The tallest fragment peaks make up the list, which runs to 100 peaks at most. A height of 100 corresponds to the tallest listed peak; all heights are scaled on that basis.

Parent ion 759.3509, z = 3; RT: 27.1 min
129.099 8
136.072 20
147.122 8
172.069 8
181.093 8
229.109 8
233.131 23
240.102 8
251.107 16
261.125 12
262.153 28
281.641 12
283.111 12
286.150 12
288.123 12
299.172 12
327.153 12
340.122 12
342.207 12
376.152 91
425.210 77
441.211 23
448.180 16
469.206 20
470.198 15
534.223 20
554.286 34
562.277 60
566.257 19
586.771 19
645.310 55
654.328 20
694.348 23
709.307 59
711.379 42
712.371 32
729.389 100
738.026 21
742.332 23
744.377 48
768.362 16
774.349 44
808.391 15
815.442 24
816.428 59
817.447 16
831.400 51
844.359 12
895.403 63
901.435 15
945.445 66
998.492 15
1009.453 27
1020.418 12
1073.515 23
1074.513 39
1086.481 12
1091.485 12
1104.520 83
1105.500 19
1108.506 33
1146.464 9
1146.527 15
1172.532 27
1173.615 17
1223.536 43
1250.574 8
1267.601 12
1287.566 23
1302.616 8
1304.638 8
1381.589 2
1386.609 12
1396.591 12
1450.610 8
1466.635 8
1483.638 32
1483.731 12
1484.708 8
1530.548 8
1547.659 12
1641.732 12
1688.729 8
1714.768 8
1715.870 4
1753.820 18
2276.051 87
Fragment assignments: 729.389 = b7; 376.152 = internal PYD; 2276.051 = p; 1104.520 = b10; 425.210 = y3; 895.403 = y7; 562.277 = y4; 709.307 = y5; 645.310 = y5-CH4SO; 744.377 = y6-CH4SO; 711.379 = b7-H2O; 554.286 = b5-NH3; 712.371 = b7-NH3; 262.153 = y2; 1172.532 = y9; 1009.453 = y8; 1287.566 = y10; 441.211 = b4-NH3; 586.771 = y9²⁺; 808.391 = y6; 844.359 = y14-H2O²⁺; 1547.659 = y12; 281.641 = y4²⁺; 1267.601 = b11; 1386.609 = y11-CH4SO; 1641.732 = y14-CH4SO; 1250.574 = b11-NH3; 1450.610 = y11; 1688.729 = y14-NH3; 1714.768 = b15
Proposed peptides:
  KTNNLGTPYDYNSVM[Oxidation]HYSR - 99%
Calculated mass: 2275.0328 Da
Mass error: -0.8 ppm
Bonds covered: 11 of 18
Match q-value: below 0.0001
Measured neutral mass: 2275.031 Da
Stretches of unproven order: K1-T7, S18-R19

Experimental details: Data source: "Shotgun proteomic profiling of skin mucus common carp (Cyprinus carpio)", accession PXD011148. Sample source (organism): Cyprinus carpio. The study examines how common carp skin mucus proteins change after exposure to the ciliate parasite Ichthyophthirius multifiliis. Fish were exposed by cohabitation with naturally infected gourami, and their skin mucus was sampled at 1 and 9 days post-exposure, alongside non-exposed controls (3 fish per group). Sample details: material: skin mucus; treatment: Ichthyophthirius multifiliis exposure by cohabitation; time: 1 day post-exposure; group: exposed 1 day. The protease used was trypsin. The peptides were measured on TripleTOF 5600.